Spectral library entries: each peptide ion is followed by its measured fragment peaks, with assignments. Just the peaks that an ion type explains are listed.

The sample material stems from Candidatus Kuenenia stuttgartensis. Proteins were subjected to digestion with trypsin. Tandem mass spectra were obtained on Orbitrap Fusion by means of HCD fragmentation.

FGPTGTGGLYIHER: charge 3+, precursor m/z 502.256
#1 120.082 (100) <imm. F>
#2 127.087 (16) <internal-GP-CO>
#3 136.077 (37) <imm. Y>
#4 143.119 (6) <internal-GL-CO>
#5 155.083 (12) <internal-GP>
#6 159.077 (12) <internal-TG>
#7 171.114 (25) <internal-GL>
#8 175.120 (25) <y1>
#9 177.103 (17) <a2>
#10 181.098 (6) <internal-PT-H2O>
#11 199.109 (14) <internal-PT>
#12 205.098 (13) <b2>
#13 216.099 (6) <internal-GTG>
#14 221.115 (14) <y3(2+)>
#15 228.136 (7) <internal-GGL>
#16 238.120 (9) <internal-GPT-H2O>
#17 256.131 (9) <internal-GPT>
#18 273.121 (5) <internal-GTGG>
#19 277.658 (9) <y4(2+)>
#20 304.163 (23) <y2>
#21 359.190 (14) <y5(2+)>
#22 415.732 (6) <y6(2+)>
#23 424.196 (6) <y3-NH3>
#24 434.229 (26) <y12(3+)>
#25 441.223 (89) <y3>
#26 444.243 (7) <y7(2+)>
#27 472.754 (26) <y8(2+)>
#28 514.272 (9) <y9-H2O(2+)>
#29 523.278 (19) <y9(2+)>
#30 542.784 (12) <y10-H2O(2+)>
#31 551.789 (37) <y10(2+)>
#32 554.308 (75) <y4>
#33 593.308 (20) <y11-H2O(2+)>
#34 602.313 (29) <y11(2+)>
#35 650.839 (11) <y12(2+)>
#36 679.351 (8) <y13(2+)>
#37 717.372 (89) <y5>
#38 830.457 (17) <y6>
#39 887.478 (25) <y7>
#40 944.500 (59) <y8>
#41 1045.548 (14) <y9>
#42 1102.570 (28) <y10>
#43 1203.617 (19) <y11>
Posterior probability: 0.99

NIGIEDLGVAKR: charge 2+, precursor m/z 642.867
#1 143.119 (9) <internal-IG-CO>
#2 171.114 (7) <internal-IG>
#3 175.120 (10) <y1>
#4 200.141 (68) <a2>
#5 228.136 (33) <b2>
#6 284.198 (5) <internal-IGI>
#7 285.157 (24) <b3>
#8 374.253 (5) <y3>
#9 529.306 (21) <y10(2+)>
#10 530.344 (13) <y5>
#11 585.848 (6) <y11(2+)>
#12 758.456 (18) <y7>
#13 887.499 (46) <y8>
#14 1000.582 (12) <y9>
#15 1057.606 (100) <y10>
Posterior probability: 0.99

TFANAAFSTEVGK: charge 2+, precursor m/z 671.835
#1 120.082 (10) <imm. F>
#2 129.103 (4) <y1-H2O>
#3 147.114 (3) <y1>
#4 158.093 (4) <internal-AN-CO>
#5 186.089 (11) <internal-AN>
#6 186.125 (2) <y2-H2O>
#7 191.119 (2) <internal-FA-CO>
#8 204.136 (13) <y2>
#9 219.114 (3) <internal-FA>
#10 221.130 (100) <a2>
#11 249.125 (41) <b2>
#12 257.126 (9) <internal-ANA>
#13 302.152 (3) <b3-H2O>
#14 303.204 (11) <y3>
#15 320.162 (10) <b3>
#16 328.163 (2) <internal-ANAA>
#17 333.158 (3) <internal-FAN>
#18 404.195 (3) <internal-FANA>
#19 414.237 (2) <y4-H2O>
#20 416.195 (2) <b4-H2O>
#21 417.179 (4) <b4-NH3>
#22 432.248 (6) <y4>
#23 434.206 (3) <b4>
#24 465.201 (2) <internal-FSTE>
#25 487.233 (4) <b5-H2O>
#26 488.217 (5) <b5-NH3>
#27 505.244 (6) <b5>
#28 533.296 (8) <y5>
#29 559.254 (3) <b6-NH3>
#30 620.329 (21) <y6>
#31 767.398 (35) <y7>
#32 838.435 (40) <y8>
#33 909.473 (22) <y9>
#34 1006.489 (3) <y10-NH3>
#35 1023.516 (26) <y10>
#36 1077.527 (6) <y11-NH3>
#37 1094.554 (43) <y11>
Posterior probability: 0.99

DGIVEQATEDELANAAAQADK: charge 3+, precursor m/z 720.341
#1 129.103 (9) <y1-H2O>
#2 147.114 (10) <y1>
#3 186.088 (14) <internal-AN>
#4 200.104 (12) <internal-QA>
#5 229.120 (11) <internal-VE>
#6 240.099 (13) <internal-EQ-H2O>
#7 245.078 (17) <internal-ED>
#8 257.126 (9) <internal-ANA>
#9 258.110 (9) <internal-EQ>
#10 258.146 (20) <a3>
#11 262.141 (14) <y2>
#12 271.141 (8) <internal-AAQ>
#13 286.141 (76) <b3>
#14 315.131 (6) <internal-QAD>
#15 328.163 (13) <internal-ANAA>
#16 333.179 (28) <y3>
#17 346.126 (8) <internal-TED>
#18 357.179 (12) <internal-VEQ>
#19 385.210 (19) <b4>
#20 443.227 (8) <y4-H2O>
#21 444.211 (11) <y4-NH3>
#22 461.238 (21) <y4>
#23 475.169 (6) <internal-TEDE>
#24 514.253 (10) <b5>
#25 532.275 (64) <y5>
#26 603.313 (89) <y6>
#27 642.313 (14) <b6>
#28 674.350 (50) <y7>
#29 713.351 (19) <b7>
#30 771.367 (13) <y8-NH3>
#31 788.394 (100) <y8>
#32 814.396 (13) <b8>
#33 842.404 (21) <y9-NH3>
#34 859.431 (83) <y9>
#35 925.431 (10) <b9-H2O>
#36 943.442 (8) <b9>
#37 972.516 (20) <y10>
#38 1058.468 (14) <b10>
#39 1101.559 (7) <y11>
#40 1169.504 (11) <b11-H2O>
#41 1187.512 (32) <b11>
#42 1216.585 (12) <y12>
#43 1345.629 (8) <y13>
Posterior probability: 0.99